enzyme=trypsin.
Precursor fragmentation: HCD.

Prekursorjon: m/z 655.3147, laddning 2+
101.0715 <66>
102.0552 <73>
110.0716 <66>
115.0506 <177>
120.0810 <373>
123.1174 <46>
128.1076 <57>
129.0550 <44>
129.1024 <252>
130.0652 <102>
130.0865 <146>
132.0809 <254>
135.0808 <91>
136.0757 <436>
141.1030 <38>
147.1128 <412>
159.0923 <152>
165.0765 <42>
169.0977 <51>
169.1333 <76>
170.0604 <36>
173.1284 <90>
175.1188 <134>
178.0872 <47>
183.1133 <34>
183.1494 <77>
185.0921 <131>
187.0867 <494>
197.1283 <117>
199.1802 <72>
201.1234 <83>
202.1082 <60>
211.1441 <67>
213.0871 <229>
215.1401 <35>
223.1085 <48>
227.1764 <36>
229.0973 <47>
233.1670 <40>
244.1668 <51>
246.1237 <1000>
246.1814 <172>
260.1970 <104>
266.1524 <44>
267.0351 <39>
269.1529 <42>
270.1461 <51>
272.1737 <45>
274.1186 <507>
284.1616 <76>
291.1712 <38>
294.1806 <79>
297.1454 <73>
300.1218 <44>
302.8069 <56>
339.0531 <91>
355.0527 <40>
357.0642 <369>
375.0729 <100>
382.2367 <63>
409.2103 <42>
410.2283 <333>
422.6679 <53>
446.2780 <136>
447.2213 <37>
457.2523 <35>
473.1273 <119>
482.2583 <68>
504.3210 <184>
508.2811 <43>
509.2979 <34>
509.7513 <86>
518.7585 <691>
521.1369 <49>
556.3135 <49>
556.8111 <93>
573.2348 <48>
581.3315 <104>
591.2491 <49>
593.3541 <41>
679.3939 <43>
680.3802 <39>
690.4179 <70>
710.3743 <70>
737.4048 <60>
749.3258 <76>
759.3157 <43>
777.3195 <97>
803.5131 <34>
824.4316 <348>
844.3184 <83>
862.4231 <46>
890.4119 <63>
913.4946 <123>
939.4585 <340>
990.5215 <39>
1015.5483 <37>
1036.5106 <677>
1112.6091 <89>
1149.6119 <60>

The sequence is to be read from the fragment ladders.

The uncharged mass of the precursor at m/z 655.3147 (2+) is 1308.615 Da.

y ions in order from the C-terminus, measured from water plus a proton (19.018):
y1 147.1128: +128.0950 = K
y2 260.1970: +113.0842 = L/I
y3 446.2780: +186.0810 = W
y5 680.3802: +234.1022 = maybe A + Y, or F + S, or H + P; order not shown
y6 737.4048: +57.0246 = G
y7 824.4316: +87.0268 = S
y8 939.4585: +115.0269 = D
y9 1036.5106: +97.0521 = P
How far from the last y ion to MH+? 273.11 = maybe C(+57.02) + L/I, or S + W; order not shown

b-ion series, N-terminus onward, starting at 1.007 (a proton):
b2 274.1186: +273.1113 = maybe C(+57.02) + L/I, or S + W; order not shown
b 573.2348: +299.1162 = a gap (residues unknown)

That gives {273.1113}PDSG{234.1022}WLK; these steps do not settle the rest. Any L could be I.

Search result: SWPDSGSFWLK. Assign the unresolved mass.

The gap of 273.1113 is SW, calculated 273.111.
The gap of 234.1022 is SF, calculated 234.100.
The peptide's calculated mass is 1308.614 Da.

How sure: firm, 99%
Interpreted peaks: immonium F = 120.0810, y1-H2O = 129.1024, y1-NH3 = 130.0865, y1 = 147.1128, immonium W = 159.0923, internal PD-CO = 185.0921, internal PD = 213.0871, a2 = 246.1237, y2 = 260.1970, b2 = 274.1186, internal PDS = 300.1218, y3 = 446.2780, y9-H2O++ = 509.7513, y9++ = 518.7585, b5 = 573.2348, y5 = 680.3802, y6 = 737.4048, y7 = 824.4316, y8 = 939.4585, y9 = 1036.5106